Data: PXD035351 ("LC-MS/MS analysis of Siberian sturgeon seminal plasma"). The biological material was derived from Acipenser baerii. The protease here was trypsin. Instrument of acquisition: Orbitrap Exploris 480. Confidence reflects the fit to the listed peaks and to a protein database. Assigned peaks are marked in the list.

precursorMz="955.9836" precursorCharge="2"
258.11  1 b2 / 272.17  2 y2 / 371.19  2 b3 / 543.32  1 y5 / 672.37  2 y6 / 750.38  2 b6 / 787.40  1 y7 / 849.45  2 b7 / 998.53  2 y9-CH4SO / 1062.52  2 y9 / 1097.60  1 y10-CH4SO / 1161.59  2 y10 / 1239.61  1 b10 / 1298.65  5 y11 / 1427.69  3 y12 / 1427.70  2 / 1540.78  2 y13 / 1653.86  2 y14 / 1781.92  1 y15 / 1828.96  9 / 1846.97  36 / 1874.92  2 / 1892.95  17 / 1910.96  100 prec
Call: EQLIEHVM[Oxidation]KDEASIPR
Chance of being right: 0.99
Modifications: oxidation on M8
Precursor mass error: -2.2 ppm
Precursor neutral mass: 1909.953 Da
Order not fixed by the main ion series: M8-K9, A12-I14, P15-R16